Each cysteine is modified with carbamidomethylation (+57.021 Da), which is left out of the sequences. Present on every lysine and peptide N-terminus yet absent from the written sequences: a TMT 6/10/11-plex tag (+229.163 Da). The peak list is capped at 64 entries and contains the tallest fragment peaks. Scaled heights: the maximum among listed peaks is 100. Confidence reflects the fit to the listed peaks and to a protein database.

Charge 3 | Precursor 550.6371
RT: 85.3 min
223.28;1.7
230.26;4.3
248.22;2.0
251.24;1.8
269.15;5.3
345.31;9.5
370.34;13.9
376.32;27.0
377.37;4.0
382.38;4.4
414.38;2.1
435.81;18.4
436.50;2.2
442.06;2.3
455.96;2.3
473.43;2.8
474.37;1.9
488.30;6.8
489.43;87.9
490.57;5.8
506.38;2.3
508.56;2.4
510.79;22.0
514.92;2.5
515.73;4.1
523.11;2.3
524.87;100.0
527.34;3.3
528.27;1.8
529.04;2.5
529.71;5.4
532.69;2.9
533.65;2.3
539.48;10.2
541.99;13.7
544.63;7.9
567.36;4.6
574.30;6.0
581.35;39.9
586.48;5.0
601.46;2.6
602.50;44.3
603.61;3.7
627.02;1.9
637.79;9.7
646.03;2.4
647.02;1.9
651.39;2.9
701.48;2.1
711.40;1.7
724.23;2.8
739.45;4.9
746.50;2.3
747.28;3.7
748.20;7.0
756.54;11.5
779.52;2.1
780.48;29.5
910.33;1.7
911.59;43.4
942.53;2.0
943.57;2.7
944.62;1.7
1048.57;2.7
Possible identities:
1) EEYEMHILK | 99%
Molecular formula: C69[13C]8H122N14[15N]2O21S
Theoretical neutral mass: 1648.8900 Da
Intensity explained: 68%
Cleavages seen: 7 of 8
Observed mass: 1648.889 Da
Stretches of unproven order: E1-E2
Ion assignments:
370.34 y4++
376.32 y1
377.37 y1 isotope
435.81 y5++
488.30 b2
489.43 y2
490.57 y2 isotope
524.87 b6++
581.35 b7++
602.50 y3
603.61 y3 isotope
651.39 b3
739.45 y4
780.48 b4
911.59 b5
1048.57 b6

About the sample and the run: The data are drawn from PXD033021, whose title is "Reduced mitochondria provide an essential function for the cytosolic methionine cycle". Species: Paratrimastix pyriformis. Sample conditions: material: cells; tmt channels: differential centrifugation subcellular fractions (LOPIT). The digestion used trypsin. Instrument: Orbitrap Fusion; fragmentation: CID. MS2 resolution: low (0.5 m/z tolerance).